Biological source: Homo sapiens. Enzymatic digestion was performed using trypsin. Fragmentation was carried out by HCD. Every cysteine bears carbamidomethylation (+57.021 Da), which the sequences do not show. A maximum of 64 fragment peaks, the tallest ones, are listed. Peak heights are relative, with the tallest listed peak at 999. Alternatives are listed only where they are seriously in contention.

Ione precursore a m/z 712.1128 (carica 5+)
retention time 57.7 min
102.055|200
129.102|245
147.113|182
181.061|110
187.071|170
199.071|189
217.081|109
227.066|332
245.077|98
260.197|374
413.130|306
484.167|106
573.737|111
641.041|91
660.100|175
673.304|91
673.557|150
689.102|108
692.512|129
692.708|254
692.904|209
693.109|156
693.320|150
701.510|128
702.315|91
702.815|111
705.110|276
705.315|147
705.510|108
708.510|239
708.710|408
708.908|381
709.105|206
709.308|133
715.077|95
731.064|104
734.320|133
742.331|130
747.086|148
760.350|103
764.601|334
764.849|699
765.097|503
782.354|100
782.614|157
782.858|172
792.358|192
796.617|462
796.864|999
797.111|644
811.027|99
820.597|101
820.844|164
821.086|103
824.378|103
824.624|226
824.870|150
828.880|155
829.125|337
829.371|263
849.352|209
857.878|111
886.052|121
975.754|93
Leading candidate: EDEGAAEAKPEPGRTRRDEPEEEEDDEDDLK - weak
Neutral mass: 3555.528 Da
Annotated peaks: parent-17^5 at 708.710, parent-17^5 M+1 at 708.908, y2 at 260.197, b2-18 at 227.066, b4-18 at 413.130, y1-18 at 129.102, parent-18^5 at 708.510, y7 at 849.352, parent-17^5 M+2 at 709.105, a1 at 102.055, y1 at 147.113, parent-17^5 M+3 at 709.308, y6 at 734.320, y22^3 at 886.052, a2 at 217.081, b5-18 at 484.167, b2 at 245.077